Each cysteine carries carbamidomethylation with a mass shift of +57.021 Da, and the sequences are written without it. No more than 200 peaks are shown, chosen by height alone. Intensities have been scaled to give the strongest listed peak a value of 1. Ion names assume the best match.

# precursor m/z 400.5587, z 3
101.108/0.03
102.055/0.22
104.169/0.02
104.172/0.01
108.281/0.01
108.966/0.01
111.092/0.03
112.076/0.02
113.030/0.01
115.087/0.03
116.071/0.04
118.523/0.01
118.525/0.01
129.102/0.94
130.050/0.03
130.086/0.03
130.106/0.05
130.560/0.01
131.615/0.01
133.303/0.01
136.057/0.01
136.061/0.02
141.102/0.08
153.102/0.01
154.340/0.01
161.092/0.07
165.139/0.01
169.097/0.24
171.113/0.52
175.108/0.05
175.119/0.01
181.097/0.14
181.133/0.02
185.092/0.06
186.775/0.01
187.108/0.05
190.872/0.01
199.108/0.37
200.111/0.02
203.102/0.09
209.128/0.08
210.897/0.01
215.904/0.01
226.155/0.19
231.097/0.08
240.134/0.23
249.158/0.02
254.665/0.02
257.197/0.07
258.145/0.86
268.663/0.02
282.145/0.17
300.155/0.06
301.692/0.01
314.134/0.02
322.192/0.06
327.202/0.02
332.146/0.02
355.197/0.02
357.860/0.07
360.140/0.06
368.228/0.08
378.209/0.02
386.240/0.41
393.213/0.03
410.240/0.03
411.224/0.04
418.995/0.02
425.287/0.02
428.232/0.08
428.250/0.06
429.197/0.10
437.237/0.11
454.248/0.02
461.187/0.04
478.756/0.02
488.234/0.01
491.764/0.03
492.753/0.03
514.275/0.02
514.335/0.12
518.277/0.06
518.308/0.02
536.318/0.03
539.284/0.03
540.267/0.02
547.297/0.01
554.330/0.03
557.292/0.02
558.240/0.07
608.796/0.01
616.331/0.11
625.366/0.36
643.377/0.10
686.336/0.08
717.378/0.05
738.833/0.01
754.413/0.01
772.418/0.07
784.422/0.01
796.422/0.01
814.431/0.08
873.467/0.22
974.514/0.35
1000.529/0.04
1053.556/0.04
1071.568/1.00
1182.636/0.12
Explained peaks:
1071.568,y10
258.145,y3
171.113,internal PT-CO
386.240,y4
199.108,internal PT
625.366,y6-H2O
974.514,y9
169.097,internal PA
240.134,y3-H2O
873.467,y8
102.055,imm E
226.155,b2
282.145,internal PTT-H2O
181.097,internal PT-H2O
514.335,y5
437.237,y8^2+
429.197,internal PTTE
643.377,y6
203.102,internal TT
231.097,internal TE
141.102,internal PA-CO
686.336,b6
209.128,b2-NH3
814.431,b7
428.232,y8-H2O^2+
368.228,y4-H2O
257.197,internal KK
558.240,internal PTTEE
357.860,y10^3+
161.092,y2
772.418,y7
428.250,b4
300.155,internal PTT
322.192,y6^2+
185.092,internal TT-H2O
360.140,internal TEE
175.108,internal TT-CO
1053.556,y10-H2O
461.187,internal TTEE
411.224,b4-NH3
101.108,a1
539.284,b5-H2O
410.240,b4-H2O
540.267,b5-NH3
425.287,internal KKPA
332.146,internal TTE
314.134,internal TTE-H2O
478.756,y9-H2O^2+
200.111,internal PT iso1
249.158,y5-NH3^2+
327.202,b3
557.292,b5
547.297,b10-NH3^2+
754.413,y7-H2O
796.422,b7-H2O
488.234,internal TEEK
Leading candidate: KPTTEEKKPAA (99%)
Modified residues: none; Share of listed intensity explained: 78%; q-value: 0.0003; Source protein: Large ribosomal subunit protein uL4 (Rpl4, Q9D8E6); Residues: 409-419; Organism: Mus musculus; Precursor neutral mass: 1198.654 Da; Residues the ladder does not order: none

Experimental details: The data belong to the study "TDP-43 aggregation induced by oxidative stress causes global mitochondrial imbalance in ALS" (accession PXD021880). The sample was prepared from Mus musculus. Protease used: trypsin. Mass spectrometer: Q Exactive HF. Fragment m/z values are singly charged equivalents where a charge could be assigned, and as recorded otherwise.